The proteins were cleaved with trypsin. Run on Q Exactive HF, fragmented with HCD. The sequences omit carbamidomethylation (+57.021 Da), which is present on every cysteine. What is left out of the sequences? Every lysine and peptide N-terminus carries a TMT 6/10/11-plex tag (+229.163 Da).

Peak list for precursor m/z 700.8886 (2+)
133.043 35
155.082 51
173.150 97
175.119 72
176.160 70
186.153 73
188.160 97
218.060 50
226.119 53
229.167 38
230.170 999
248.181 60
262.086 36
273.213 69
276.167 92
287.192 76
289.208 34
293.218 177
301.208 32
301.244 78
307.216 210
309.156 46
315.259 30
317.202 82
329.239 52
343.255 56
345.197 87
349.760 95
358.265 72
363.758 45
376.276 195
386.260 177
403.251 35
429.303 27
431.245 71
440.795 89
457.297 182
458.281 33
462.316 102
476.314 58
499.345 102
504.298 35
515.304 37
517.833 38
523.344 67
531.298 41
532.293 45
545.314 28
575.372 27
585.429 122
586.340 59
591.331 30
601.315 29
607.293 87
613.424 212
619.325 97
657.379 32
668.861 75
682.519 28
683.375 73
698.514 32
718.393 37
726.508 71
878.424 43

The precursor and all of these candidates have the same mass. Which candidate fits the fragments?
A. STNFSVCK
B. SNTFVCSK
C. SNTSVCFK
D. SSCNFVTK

C, SNTSVCFK. The b and y ion matches total 3 for A, 4 for B, 9 for C and 2 for D.

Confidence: secure
Ions assigned: {"133.043": "Imm-C(cam)", "230.170": "intact tag", "289.208": "a_1", "317.202": "b_1", "358.265": "y_1-H2O", "376.276": "y_1", "403.251": "a_2", "431.245": "b_2", "504.298": "a_3", "523.344": "y_2", "532.293": "b_3", "591.331": "a_4", "601.315": "b_4-H2O", "619.325": "b_4", "683.375": "y_3", "718.393": "b_5", "878.424": "b_6"}